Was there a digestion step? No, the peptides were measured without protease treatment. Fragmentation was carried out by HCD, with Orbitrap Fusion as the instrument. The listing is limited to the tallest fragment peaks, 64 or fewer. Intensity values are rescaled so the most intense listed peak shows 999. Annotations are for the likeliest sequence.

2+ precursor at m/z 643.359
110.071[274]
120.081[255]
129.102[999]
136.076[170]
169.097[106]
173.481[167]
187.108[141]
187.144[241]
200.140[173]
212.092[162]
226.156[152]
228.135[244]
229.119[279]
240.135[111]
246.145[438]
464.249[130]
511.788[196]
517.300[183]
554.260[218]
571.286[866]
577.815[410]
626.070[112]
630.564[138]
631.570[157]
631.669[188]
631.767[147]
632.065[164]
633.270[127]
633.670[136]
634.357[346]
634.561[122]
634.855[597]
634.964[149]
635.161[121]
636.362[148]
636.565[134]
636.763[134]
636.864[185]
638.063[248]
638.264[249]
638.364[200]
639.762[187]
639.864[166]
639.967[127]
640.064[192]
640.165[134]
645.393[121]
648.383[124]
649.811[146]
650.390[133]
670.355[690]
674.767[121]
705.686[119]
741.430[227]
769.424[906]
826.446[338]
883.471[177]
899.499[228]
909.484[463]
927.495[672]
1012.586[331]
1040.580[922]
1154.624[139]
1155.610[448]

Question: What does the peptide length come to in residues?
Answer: Peptide length = 12 residues.

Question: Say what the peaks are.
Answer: y2 (246.145); y5 (517.300); b5 (571.286); b6 (670.355); b7 (769.424); b8 (826.446); b9 (927.495); b9++ (464.249); b10 (1040.580); b11 (1154.624); b11++ (577.815); y2-H2O (228.135); y2-NH3 (229.119); b5-NH3 (554.260); b9-H2O (909.484); b10-H2O++ (511.788); a7 (741.430); a9 (899.499); a10 (1012.586); precursor-H2O++ (634.357); precursor-NH3++ (634.855)

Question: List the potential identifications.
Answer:
#1 RLGEDVVGTLNL [99%]

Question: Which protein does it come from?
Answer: RAB6A-GEF complex partner protein 2 (RGP1, Q92546), residues 234 to 245.